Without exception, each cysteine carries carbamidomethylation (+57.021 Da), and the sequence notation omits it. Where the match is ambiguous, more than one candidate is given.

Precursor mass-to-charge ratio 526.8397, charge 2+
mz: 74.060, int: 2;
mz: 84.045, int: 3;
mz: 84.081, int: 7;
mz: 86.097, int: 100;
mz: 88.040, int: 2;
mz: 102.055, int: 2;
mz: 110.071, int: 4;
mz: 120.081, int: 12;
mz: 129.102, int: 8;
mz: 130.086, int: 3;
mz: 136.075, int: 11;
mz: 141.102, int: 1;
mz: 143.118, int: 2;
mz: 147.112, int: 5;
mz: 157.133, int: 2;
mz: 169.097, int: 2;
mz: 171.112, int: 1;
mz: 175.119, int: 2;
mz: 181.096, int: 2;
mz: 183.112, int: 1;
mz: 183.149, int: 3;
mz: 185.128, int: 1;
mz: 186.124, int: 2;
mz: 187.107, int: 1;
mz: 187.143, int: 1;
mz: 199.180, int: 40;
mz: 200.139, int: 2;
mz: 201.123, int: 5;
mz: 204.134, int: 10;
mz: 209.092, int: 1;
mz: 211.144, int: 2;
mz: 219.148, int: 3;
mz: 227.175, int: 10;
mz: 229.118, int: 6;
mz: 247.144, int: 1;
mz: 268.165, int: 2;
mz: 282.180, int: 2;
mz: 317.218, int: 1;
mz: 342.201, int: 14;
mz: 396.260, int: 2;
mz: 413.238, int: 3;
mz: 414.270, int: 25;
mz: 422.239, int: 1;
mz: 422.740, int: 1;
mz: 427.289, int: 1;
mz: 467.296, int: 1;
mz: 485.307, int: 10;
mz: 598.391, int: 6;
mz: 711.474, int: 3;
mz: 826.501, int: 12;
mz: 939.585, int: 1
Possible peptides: {"LIDLIAPIGK": "very low, 35%", "IIDLIAPIGK": "very low, 30%", "IIDIIAPIGK": "very low, 30%"}
Leucine and isoleucine cannot be told apart here.
Precursor neutral mass: 1051.665 Da
Matched peaks (best match): 84.08 = immonium K-NH3, 86.10 = immonium L/I, 88.04 = immonium D, 129.10 = y1-H2O, 130.09 = y1-NH3, 141.10 = AP-CO internal, 143.12 = IG-CO internal, 147.11 = y1, 157.13 = IA-CO internal, 169.10 = AP internal, 171.11 = IG internal, 183.15 = PI-CO internal, 185.13 = IA internal, 186.12 = y2-H2O, 187.11 = y2-NH3, 199.18 = a2, 201.12 = ID-CO internal, 204.13 = y2, 211.14 = PI internal, 227.18 = b2, 229.12 = ID internal, 268.17 = PIG internal, 282.18 = IAP internal, 317.22 = y3, 342.20 = b3, 396.26 = y4-H2O, 413.24 = DLIA internal, 414.27 = y4, 485.31 = y5, 598.39 = y6, 711.47 = y7, 826.50 = y8, 939.59 = y9

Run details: The digestion used trypsin. Precursors were fragmented using HCD; instrument: Q Exactive.